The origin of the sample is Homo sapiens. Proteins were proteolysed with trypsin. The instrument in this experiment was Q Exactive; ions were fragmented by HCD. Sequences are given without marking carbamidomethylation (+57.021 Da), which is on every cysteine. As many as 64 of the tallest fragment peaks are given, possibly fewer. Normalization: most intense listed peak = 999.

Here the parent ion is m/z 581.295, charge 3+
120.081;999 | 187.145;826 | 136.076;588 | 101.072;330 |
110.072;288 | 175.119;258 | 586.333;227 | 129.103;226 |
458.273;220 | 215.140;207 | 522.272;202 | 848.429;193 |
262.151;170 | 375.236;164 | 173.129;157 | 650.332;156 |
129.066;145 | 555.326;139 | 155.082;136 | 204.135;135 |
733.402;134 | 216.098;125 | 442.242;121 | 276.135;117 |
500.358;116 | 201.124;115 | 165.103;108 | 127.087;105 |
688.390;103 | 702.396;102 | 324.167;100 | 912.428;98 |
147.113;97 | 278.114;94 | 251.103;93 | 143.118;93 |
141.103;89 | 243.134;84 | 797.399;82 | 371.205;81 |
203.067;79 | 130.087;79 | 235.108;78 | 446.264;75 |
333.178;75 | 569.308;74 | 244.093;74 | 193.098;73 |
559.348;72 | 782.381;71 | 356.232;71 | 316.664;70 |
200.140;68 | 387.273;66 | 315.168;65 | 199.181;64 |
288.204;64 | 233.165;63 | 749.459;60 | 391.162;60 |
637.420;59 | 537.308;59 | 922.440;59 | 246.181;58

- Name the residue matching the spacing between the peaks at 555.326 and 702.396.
  They sit 147.070 apart, and that matches phenylalanine (F) (residue mass 147.068).

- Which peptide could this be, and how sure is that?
  AGAK[GG]LFQDFQM[Oxidation]LSR
Confidence: 0.99

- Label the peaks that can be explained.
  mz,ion
101.072,a2+
120.081,imm F
129.066,b2+
175.119,y1+
262.151,y2+
316.664,y5-H2O++
371.205,internal GAK[GG]
375.236,y3+
391.162,internal FQD
442.242,b4+
458.273,y4-CH4SO+
522.272,y4+
555.326,b5+
586.333,y5-CH4SO+
650.332,y5+
702.396,b6+
733.402,y6-CH4SO+
797.399,y6+
848.429,y7-CH4SO+
912.428,y7+

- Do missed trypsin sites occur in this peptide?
  Zero.

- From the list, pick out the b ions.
  b2, b4, b5 and b6.

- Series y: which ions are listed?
  y1, y2, y3, y4, y5, y6 and y7.

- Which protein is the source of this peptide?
  Transcriptional regulator ATRX (ATRX, P46100), residues 1868 to 1881.